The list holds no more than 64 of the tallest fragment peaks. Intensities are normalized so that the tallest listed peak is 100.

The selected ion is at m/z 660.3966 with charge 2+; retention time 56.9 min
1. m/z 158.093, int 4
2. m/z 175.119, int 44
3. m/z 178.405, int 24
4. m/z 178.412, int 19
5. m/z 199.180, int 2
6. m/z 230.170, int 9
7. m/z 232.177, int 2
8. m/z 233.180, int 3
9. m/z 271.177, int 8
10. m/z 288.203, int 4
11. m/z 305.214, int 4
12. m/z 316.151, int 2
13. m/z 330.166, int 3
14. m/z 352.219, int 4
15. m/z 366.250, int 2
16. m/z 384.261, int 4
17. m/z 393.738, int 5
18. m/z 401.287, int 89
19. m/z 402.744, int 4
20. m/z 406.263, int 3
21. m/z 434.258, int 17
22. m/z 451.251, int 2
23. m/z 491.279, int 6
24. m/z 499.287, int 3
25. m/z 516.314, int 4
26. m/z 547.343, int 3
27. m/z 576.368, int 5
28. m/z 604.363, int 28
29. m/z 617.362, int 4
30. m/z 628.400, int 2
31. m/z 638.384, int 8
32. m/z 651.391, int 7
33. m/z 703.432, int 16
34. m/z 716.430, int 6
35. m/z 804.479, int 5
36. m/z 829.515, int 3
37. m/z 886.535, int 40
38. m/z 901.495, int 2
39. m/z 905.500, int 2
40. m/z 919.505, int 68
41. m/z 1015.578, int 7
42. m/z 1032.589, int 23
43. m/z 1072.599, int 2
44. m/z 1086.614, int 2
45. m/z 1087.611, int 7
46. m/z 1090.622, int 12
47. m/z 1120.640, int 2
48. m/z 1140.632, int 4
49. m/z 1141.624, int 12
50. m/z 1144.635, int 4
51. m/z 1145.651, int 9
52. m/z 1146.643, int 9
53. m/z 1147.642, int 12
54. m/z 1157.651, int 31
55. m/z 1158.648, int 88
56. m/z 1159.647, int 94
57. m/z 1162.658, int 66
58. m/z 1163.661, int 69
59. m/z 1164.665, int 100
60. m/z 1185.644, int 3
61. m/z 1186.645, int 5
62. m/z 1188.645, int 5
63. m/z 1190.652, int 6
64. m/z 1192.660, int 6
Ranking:
  [TMTpro]-EGIVTDLIR: near certain, 99%
Modifications: a TMTpro tag on the N-terminus; Chemical formula: C52[13C]7H103N13[15N]2O18; Mass error: +0.4 ppm; Specificity: one end was not made by the enzyme; Order not fixed by the main ion series: none
Peaks accounted for: 175.119 y1, 288.203 y2, 401.287 y3, 516.314 y4, 617.362 y5, 716.430 y6, 829.515 y7, 886.535 y8, 434.258 b1, 491.279 b2, 604.363 b3, 703.432 b4, 804.479 b5, 919.505 b6, 1032.589 b7, 158.093 y1-NH3, 271.177 y2-NH3, 384.261 y3-NH3, 499.287 y4-NH3, 901.495 b6-H2O, 406.263 a1, 576.368 a3, 651.391 prec-H2O^2, 316.151 int. VTD, 330.166 int. TDL, 305.214 tag ion

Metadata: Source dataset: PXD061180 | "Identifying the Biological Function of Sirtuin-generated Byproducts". The sample is from Homo sapiens. Conditions of this sample: strain: HCT116; material: cell lysate; extract: soluble fraction after 48-58 °C heat gradient; multiplexed treatments: water control, O-acetyl-ADP-ribose, ADP-ribose, nicotinamide, NAD, AMP (1 mM each). The proteins underwent trypsin digestion. The instrument was Orbitrap Fusion Lumos, and the fragmentation method was HCD.